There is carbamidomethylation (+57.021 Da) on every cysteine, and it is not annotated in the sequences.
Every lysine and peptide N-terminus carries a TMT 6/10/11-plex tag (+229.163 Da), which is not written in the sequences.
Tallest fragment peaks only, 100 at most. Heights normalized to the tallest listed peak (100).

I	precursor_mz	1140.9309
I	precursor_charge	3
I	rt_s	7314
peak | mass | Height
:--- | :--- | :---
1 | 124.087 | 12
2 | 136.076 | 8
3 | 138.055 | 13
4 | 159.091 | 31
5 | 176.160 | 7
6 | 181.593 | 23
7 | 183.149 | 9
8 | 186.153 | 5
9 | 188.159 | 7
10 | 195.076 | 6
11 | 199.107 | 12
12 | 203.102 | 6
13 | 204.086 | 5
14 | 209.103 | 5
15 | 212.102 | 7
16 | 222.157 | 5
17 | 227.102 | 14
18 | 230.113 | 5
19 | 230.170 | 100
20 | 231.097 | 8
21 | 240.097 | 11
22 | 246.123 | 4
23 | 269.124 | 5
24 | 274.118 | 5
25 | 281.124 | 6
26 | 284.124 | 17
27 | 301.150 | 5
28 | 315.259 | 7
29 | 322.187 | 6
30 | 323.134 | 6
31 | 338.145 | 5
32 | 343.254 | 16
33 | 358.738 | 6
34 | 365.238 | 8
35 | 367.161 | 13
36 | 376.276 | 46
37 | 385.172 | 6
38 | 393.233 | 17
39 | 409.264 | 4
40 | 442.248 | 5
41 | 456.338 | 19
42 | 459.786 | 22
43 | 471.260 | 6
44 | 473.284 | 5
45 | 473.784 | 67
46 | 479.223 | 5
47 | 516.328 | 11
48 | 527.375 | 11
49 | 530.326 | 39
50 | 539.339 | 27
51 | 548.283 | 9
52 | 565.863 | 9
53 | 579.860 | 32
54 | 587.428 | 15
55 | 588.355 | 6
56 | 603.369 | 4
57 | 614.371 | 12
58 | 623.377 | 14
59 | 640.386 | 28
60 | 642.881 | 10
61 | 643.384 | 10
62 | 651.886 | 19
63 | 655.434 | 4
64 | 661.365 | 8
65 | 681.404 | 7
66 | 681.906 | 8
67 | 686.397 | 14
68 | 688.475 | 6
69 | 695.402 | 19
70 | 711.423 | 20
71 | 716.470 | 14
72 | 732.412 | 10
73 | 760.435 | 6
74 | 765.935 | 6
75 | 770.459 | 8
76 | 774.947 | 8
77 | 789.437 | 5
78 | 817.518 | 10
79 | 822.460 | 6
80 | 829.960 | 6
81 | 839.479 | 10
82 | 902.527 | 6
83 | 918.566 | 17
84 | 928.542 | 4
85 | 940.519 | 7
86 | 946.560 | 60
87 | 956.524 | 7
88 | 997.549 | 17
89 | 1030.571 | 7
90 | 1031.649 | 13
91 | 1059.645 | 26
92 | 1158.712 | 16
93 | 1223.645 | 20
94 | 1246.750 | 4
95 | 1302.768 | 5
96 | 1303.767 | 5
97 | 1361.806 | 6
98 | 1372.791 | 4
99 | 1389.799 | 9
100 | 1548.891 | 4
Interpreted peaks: 376.276 is y1 | 539.339 is y2 | 640.386 is y3 | 711.423 is y4 | 839.479 is y5 | 997.549 is y7 | 1223.645 is y9 | 587.428 is b1 | 716.470 is b2 | 358.738 is b2(2+) | 817.518 is b3 | 409.264 is b3(2+) | 946.560 is b4 | 473.784 is b4(2+) | 1059.645 is b5 | 530.326 is b5(2+) | 1158.712 is b6 | 579.860 is b6(2+) | 623.377 is b7(2+) | 1302.768 is b8 | 651.886 is b8(2+) | 1389.799 is b9 | 695.402 is b9(2+) | 822.460 is y5-17 | 928.542 is b4-18 | 614.371 is b7-18(2+) | 642.881 is b8-18(2+) | 686.397 is b9-18(2+) | 829.960 is b11-18(2+) | 688.475 is a2 | 918.566 is a4 | 1031.649 is a5 | 1361.806 is a9 | 199.107 is internal PE-28 | 203.102 is internal ET-28 | 212.102 is internal QT-18 | 227.102 is internal PE | 230.113 is internal QT | 231.097 is internal ET | 246.123 is internal SW-28 | 274.118 is internal SW | 284.124 is internal PEG | 301.150 is internal TQA | 385.172 is internal PEGT | 136.076 is imm Y | 159.091 is imm W | 230.170 is tag ion | 643.384 is b8-18(2+) M+1 | 1303.767 is b8 M+1
ID: KETEIVSGSWTEQTYPEGTQATYK
Assignment confidence: 0.99
Chemical formula: C144[13C]12H241N32[15N]3O50
Theoretical neutral mass: 3419.7705 Da
Bonds covered: 16 of 23
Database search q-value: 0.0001
Precursor neutral mass: 3419.771 Da
Order taken from the database: W10-Y15, P16-E17, G18-T19

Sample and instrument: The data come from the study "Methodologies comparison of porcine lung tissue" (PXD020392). organism=Sus scrofa domesticus. The sample: material: lung tissue; tmt mix: control and hydrogen sulfide inhalation lung samples; fraction: fraction 4. Digestion of the proteins employed trypsin. The spectra come from Orbitrap Fusion Lumos, and fragmentation was by HCD.